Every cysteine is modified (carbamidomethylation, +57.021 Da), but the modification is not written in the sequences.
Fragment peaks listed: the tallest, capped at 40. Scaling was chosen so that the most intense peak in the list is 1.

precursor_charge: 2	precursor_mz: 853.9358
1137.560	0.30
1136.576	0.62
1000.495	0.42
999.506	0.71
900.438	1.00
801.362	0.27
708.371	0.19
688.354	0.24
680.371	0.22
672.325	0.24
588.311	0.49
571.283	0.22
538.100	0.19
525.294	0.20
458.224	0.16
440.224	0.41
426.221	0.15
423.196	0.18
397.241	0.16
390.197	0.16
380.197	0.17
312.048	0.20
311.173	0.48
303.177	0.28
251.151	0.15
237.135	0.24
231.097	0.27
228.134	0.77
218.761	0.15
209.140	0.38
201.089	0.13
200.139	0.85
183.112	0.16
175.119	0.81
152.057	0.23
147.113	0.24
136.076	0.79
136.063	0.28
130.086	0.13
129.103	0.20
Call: NLTELHVVETMHQR
Match probability: 99%
Modified residues: none
Calculated mass: 1705.8570 Da
Explained intensity: 58%
Bonds covered: 9 of 13
Measured neutral mass: 1705.857 Da
Order not shown by the fragments: N1-L2, T3-E4, L5-H6, M11-H12
Fragment matches:
* 175.119 = y1
* 303.177 = y2
* 571.283 = y4
* 672.325 = y5
* 801.362 = y6
* 900.438 = y7
* 999.506 = y8
* 228.134 = b2
* 458.224 = b4
* 708.371 = b6
* 1136.576 = b10
* 311.173 = b3-H2O
* 200.139 = a2
* 680.371 = a6
* 209.140 = internal HV-CO
* 231.097 = internal TE
* 237.135 = internal HV
* 251.151 = internal LH

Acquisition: Organisms in this study: Candida albicans and Proteus mirabilis HI4320. Recorded for this sample: strain: HI4320; medium: KBM cell culture medium; treatment: none (unconditioned medium); time: 5 h. The protein sample was treated with trypsin for digestion. Instrument of acquisition: Q Exactive HF.